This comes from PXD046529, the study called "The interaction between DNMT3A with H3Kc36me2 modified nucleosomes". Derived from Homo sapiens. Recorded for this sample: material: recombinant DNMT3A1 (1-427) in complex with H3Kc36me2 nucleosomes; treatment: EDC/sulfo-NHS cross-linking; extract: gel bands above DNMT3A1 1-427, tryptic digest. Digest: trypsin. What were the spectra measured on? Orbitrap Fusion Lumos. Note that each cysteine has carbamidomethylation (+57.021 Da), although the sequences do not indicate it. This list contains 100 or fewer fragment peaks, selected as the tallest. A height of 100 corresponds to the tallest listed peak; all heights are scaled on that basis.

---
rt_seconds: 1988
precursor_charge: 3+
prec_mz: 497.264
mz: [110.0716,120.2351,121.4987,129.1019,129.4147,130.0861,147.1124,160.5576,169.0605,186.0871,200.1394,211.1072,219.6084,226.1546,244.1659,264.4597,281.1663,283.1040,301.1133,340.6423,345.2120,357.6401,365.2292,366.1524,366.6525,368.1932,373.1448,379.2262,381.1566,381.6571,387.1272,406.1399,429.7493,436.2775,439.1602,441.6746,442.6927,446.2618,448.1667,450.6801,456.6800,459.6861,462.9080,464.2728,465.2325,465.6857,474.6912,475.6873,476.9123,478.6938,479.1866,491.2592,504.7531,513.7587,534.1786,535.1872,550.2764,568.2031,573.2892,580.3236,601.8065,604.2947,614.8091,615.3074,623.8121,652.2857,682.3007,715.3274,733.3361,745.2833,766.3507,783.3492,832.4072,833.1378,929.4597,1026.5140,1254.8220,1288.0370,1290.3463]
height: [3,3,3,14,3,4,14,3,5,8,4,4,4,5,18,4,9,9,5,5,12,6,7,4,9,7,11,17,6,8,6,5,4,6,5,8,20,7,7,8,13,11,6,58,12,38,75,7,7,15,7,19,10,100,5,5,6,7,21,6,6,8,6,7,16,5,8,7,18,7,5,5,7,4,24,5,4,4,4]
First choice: [Acetyl]-RKHPPVESGDTPK, 0.45; or RK[Acetyl]HPPVESGDTPK, 0.40
Too few site-determining ions to place the modification firmly.
Protein: DNA (cytosine-5)-methyltransferase 3A (DNMT3A, Q9Y6K1) | Location: 55-67 | Taxon: Homo sapiens
Peak labels for the first candidate: 147.1124 [y1]; 244.1659 [y2]; 345.2120 [y3]; 604.2947 [y6]; 733.3361 [y7]; 832.4072 [y8]; 929.4597 [y9]; 465.2325 [y9++]; 1026.5140 [y10]; 513.7587 [y10++]; 464.2728 [b3]; 281.1663 [b4++]; 379.2262 [b6++]; 573.2892 [b10++]; 623.8121 [b11++]; 129.1019 [y1-H2O]; 130.0861 [y1-NH3]; 226.1546 [y2-H2O]; 715.3274 [y7-H2O]; 504.7531 [y10-H2O++]; 446.2618 [b3-H2O]; 614.8091 [b11-H2O++]; 436.2775 [a3]; 491.2592 [precursor-H2O+++]; 110.0716 [imm. H]; 615.3074 [b11-H2O++ isotope]